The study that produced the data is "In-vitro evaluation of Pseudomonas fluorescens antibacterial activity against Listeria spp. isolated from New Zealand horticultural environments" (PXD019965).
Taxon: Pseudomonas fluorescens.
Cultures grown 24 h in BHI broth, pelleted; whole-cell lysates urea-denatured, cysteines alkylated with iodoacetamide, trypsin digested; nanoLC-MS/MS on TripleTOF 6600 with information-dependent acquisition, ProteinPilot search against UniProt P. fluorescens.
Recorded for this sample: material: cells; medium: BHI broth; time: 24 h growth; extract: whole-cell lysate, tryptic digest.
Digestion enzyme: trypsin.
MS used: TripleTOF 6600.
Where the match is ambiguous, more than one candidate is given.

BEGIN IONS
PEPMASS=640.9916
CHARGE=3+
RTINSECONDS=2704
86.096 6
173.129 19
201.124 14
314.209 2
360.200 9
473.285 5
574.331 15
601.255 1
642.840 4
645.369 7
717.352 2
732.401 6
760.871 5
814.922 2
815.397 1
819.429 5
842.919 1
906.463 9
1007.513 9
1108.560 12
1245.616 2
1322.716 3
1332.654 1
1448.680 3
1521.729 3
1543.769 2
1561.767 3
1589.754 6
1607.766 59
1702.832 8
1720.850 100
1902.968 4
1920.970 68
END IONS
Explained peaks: y10 = 1007.513, y11 = 1108.560, y12 = 1245.616, y13 = 1332.654, y14²⁺ = 717.352, y15²⁺ = 760.871, y16 = 1607.766, y17 = 1720.850, b2 = 201.124, b3 = 314.209, y16-H2O = 1589.754, y17-H2O = 1702.832, a2 = 173.129, p = 1920.970, imm L/I = 86.096
Peptide: SIISSTSHTASSSATLSQR
How sure: very likely, 90%
Mass error: -1.0 ppm
Bonds covered: 8 of 18
Taxon: Pseudomonas fluorescens
Precursor neutral mass: 1919.953 Da
Residues whose order the peaks leave open: S1-I2, A10-R19